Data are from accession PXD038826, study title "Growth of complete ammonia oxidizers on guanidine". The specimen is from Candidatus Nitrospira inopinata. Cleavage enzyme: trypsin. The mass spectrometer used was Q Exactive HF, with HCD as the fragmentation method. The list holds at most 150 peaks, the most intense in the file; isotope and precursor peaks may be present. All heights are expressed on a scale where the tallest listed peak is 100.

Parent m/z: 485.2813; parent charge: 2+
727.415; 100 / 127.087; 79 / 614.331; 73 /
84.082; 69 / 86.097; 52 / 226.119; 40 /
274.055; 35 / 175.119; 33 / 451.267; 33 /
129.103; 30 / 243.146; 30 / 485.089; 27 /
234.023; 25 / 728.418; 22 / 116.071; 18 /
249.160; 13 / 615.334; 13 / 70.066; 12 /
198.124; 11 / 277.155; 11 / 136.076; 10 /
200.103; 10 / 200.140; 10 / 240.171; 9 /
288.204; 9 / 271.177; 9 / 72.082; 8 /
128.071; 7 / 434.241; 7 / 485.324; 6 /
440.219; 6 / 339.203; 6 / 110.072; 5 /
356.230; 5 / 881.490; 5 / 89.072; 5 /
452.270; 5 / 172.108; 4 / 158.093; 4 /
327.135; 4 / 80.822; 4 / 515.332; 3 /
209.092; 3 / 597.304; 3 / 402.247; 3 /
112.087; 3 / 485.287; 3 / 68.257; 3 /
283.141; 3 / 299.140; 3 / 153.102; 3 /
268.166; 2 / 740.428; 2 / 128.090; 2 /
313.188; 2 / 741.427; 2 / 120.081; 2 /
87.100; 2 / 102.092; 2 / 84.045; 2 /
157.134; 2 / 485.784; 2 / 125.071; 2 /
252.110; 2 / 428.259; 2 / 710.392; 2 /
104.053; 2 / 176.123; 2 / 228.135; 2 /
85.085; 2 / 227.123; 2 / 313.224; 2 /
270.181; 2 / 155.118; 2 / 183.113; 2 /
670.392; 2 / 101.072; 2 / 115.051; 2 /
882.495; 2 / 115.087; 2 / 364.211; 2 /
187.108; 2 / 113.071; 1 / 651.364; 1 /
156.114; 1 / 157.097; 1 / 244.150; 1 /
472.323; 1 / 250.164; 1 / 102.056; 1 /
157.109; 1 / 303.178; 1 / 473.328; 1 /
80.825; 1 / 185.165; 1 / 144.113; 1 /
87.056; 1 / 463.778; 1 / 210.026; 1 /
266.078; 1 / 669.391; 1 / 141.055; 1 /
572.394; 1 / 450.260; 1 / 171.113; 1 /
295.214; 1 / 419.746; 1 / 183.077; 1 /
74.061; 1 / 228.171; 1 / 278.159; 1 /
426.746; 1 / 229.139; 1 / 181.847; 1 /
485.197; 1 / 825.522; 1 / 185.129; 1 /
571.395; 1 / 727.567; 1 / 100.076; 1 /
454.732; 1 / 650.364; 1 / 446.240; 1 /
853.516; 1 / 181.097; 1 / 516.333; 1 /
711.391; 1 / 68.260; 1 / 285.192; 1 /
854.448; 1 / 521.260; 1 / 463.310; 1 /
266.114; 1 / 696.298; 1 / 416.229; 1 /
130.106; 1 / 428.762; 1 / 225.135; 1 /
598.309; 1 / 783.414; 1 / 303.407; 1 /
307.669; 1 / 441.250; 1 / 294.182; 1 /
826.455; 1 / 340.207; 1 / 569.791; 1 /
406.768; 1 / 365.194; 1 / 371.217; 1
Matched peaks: y1 = 175.119 | y2 = 288.204 | y3 = 451.267 | y4 = 614.331 | y4 2+ = 307.669 | y5 = 727.415 | y5 2+ = 364.211 | b2 = 243.146 | b3 = 356.230 | y1-H2O = 157.109 | y1-NH3 = 158.093 | y2-NH3 = 271.177 | y3-NH3 = 434.241 | y4-NH3 = 597.304 | y5-NH3 = 710.392 | y6-NH3 = 881.490 | y6-NH3 2+ = 441.250 | b2-H2O = 225.135 | b2-NH3 = 226.119 | b3-NH3 = 339.203 | internal LY-CO = 249.160 | internal LY = 277.155 | internal K(carb)L = 285.192 | internal YY-CO = 299.140 | internal YY = 327.135 | internal LYY = 440.219 | imm(L/I) = 86.097 | imm(R-NH3) = 112.087 | imm(Y) = 136.076 | imm(L/I) 13C = 87.100 | y1 13C = 176.123 | b2-NH3 13C = 227.123 | b2 13C = 244.150 | internal LY-CO 13C = 250.164 | internal LY 13C = 278.159 | b3-NH3 13C = 340.207 | y3 13C = 452.270 | y4-NH3 13C = 598.309 | y4 13C = 615.334 | y5-NH3 13C = 711.391 | y5 13C = 728.418 | y6-NH3 13C = 882.495
Call: AK(carb)LYYLR (confidence 50%) or (carb)-AKLYYLR (confidence 35%)
Protein match: Large ribosomal subunit protein bL19 (rplS, A0A0S4KV06); Precursor neutral mass: 968.548 Da